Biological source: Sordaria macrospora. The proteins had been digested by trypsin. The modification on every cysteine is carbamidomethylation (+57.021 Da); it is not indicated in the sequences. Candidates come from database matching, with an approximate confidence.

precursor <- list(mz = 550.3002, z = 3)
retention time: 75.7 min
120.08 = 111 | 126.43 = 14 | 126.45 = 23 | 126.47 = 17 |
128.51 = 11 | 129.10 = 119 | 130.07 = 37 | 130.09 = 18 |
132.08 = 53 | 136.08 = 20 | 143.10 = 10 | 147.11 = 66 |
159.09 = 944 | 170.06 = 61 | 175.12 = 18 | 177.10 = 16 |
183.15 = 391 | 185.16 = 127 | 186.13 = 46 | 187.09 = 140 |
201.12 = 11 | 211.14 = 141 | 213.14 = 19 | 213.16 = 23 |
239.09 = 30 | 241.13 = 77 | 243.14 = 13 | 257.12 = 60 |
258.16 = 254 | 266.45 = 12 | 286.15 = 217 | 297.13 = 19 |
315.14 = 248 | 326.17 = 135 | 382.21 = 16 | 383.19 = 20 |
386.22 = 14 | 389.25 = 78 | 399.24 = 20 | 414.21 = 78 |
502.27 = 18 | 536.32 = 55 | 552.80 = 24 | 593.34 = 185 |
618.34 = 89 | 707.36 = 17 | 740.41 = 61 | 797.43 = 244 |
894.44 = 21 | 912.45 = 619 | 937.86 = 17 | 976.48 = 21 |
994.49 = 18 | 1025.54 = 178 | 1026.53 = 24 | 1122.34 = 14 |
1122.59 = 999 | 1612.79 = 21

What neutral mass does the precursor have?
Result 1647.879 Da; calc: (m/z − 1.00728) × 3.

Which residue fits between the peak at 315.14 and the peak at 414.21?
Observed 99.07, residue mass 99.07, matched to valine (V).

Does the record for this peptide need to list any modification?
Negative.

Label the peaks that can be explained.
- 129.10: y1-H2O
- 130.09: y1-NH3
- 147.11: y1
- 159.09: Imm-W
- 183.15: internal IP-CO
- 185.16: internal VI-CO
- 186.13: internal GK
- 211.14: internal IP
- 213.16: internal VI
- 243.14: internal GGK
- 258.16: internal WV-CO
- 286.15: internal WV
- 297.13: b3-H2O
- 315.14: b3
- 326.17: internal PID
- 383.19: internal PIDG
- 386.22: a4
- 389.25: y4
- 399.24: internal WVI
- 414.21: b4
- 536.32: y5
- 552.80: y11-H2O++
- 593.34: y6
- 618.34: y12++
- 740.41: y7
- 797.43: y8
- 894.44: y9-H2O
- 912.45: y9
- 1025.54: y10
- 1122.59: y11

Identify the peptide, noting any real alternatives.
GAWVIPIDGFGFGGKK (firm, 99%)

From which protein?
Peptidase A1 domain-containing protein (SMACR_06250, A0A8S8ZG82), residues 323 to 338.